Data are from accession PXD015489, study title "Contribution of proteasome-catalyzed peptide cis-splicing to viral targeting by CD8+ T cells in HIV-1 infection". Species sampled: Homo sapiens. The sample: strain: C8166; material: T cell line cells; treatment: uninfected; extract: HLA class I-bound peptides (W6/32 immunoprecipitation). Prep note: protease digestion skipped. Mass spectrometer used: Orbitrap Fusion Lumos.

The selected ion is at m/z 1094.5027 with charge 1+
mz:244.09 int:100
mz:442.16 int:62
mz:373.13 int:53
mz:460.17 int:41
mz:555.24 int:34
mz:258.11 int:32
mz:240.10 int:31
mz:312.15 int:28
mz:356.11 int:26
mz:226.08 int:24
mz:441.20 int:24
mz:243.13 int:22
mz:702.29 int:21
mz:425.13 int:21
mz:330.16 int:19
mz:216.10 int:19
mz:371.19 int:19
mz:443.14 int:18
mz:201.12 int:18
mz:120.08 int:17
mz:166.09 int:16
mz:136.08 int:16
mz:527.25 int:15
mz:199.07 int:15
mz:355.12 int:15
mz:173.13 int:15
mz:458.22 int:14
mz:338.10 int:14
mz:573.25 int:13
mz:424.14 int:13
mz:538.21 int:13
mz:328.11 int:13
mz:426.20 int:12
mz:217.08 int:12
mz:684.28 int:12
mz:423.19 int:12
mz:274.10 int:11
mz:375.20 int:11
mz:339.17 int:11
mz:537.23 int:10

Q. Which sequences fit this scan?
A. IADASEDQVF
Confidence in the match: strong, 90%

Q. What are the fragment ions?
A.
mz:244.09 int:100 unassigned
mz:442.16 int:62 unassigned
mz:373.13 int:53 unassigned
mz:460.17 int:41 unassigned
mz:555.24 int:34 unassigned
mz:258.11 int:32 unassigned
mz:240.10 int:31 unassigned
mz:312.15 int:28 unassigned
mz:356.11 int:26 unassigned
mz:226.08 int:24 unassigned
mz:441.20 int:24 unassigned
mz:243.13 int:22 unassigned
mz:702.29 int:21 b7
mz:425.13 int:21 unassigned
mz:330.16 int:19 unassigned
mz:216.10 int:19 unassigned
mz:371.19 int:19 b4
mz:443.14 int:18 unassigned
mz:201.12 int:18 unassigned
mz:120.08 int:17 F immonium
mz:166.09 int:16 y1
mz:136.08 int:16 unassigned
mz:527.25 int:15 unassigned
mz:199.07 int:15 unassigned
mz:355.12 int:15 unassigned
mz:173.13 int:15 unassigned
mz:458.22 int:14 b5
mz:338.10 int:14 unassigned
mz:573.25 int:13 unassigned
mz:424.14 int:13 unassigned
mz:538.21 int:13 unassigned
mz:328.11 int:13 unassigned
mz:426.20 int:12 unassigned
mz:217.08 int:12 unassigned
mz:684.28 int:12 b7-H2O
mz:423.19 int:12 unassigned
mz:274.10 int:11 unassigned
mz:375.20 int:11 y3-H2O
mz:339.17 int:11 unassigned
mz:537.23 int:10 unassigned

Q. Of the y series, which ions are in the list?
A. y1.